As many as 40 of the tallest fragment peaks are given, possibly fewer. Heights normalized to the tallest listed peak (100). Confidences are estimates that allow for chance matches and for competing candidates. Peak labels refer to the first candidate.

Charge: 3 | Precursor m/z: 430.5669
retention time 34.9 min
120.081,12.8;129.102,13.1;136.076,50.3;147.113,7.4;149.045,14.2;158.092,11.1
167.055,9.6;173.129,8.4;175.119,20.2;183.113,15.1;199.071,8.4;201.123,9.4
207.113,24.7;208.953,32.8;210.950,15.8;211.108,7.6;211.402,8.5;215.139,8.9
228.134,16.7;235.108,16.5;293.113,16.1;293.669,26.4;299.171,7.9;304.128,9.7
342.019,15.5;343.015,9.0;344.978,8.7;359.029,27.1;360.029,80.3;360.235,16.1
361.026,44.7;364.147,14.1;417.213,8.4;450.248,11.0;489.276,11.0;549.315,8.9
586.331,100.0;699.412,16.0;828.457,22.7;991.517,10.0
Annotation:
  586.331 y5
  136.076 imm(Y)
  293.669 y5^2+
  207.113 int. AY-CO
  828.457 y7
  175.119 y1
  228.134 b2
  235.108 int. AY
  360.235 y3
  293.113 int. YE
  699.412 y6
  364.147 int. AYE
  158.092 y1-NH3
  489.276 y4
  991.517 y8
  299.171 b3
  211.108 b2-NH3
Plausible peptides:
1. LNAYEIPEGKR, probability 0.99
Calculated mass: 1288.6776 Da
Error: +1.0 ppm
Bond coverage: 8 of 10
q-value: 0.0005
Protein match: DNA gyrase subunit A (gyrA, Q18C90)
Organism: Clostridioides difficile

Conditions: Origin (species): Clostridioides difficile 630. Conditions of this sample: strain: 630; material: spores; extract: total spore proteins, urea 8 M. The proteins had been digested by trypsin. Mass spectrometer: Q Exactive HF. Fragmentation method: HCD.